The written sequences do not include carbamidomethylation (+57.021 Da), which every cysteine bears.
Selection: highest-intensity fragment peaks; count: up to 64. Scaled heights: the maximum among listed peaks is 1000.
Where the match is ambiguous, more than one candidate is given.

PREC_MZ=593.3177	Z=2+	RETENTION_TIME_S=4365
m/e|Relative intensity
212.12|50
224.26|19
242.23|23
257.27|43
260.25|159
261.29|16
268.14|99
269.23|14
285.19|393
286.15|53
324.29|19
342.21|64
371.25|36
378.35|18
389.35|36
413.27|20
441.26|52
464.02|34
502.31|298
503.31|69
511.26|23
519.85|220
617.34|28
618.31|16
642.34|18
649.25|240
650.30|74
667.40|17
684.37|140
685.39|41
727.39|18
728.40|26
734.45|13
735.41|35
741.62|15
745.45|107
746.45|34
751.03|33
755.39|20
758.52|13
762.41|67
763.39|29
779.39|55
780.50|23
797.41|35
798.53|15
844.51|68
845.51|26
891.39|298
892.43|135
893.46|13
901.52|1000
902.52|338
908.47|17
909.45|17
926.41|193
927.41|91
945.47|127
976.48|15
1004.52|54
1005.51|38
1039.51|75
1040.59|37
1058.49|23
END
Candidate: FHGVQDIEIK
Reliability: near certain, 99%
Modified residues: none
Molecular formula: C54H84N14O16
Theoretical neutral mass: 1184.6190 Da
Mass error: +1.6 ppm
Matched intensity: 70%
Bonds covered: 9 of 9
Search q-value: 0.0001
Source protein: Lysine--tRNA ligase (lysS, A0A150WCT3)
Location: 147-156
Species: Bdellovibrio bacteriovorus
Measured neutral mass: 1184.621 Da
Peak annotations: 242.23 (y2-H2O) | 257.27 (a2) | 260.25 (y2) | 268.14 (b2-NH3) | 285.19 (b2) | 342.21 (b3) | 371.25 (y3-H2O) | 389.35 (y3) | 441.26 (b4) | 502.31 (y4) | 503.31 (y4 13C) | 519.85 (y9 2+) | 617.34 (y5) | 684.37 (b6) | 685.39 (b6 13C) | 728.40 (y6-NH3) | 745.45 (y6) | 746.45 (y6 13C) | 779.39 (b7-H2O) | 797.41 (b7) | 798.53 (b7 13C) | 844.51 (y7) | 845.51 (y7 13C) | 901.52 (y8) | 902.52 (y8 13C) | 908.47 (b8-H2O) | 926.41 (b8) | 927.41 (b8 13C) | 1039.51 (b9) | 1040.59 (b9 13C)

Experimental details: Conditions of this sample: organism: Bdellovibrio bacteriovorus; material: cells; extract: sucrose gradient top fraction (soluble cytosolic proteins); method: LTQ Orbitrap Velos, CID, 120 min stepped gradient. Digested with trypsin. MS2 fragmentation method: CID. Fragment tolerance: 0.5 m/z.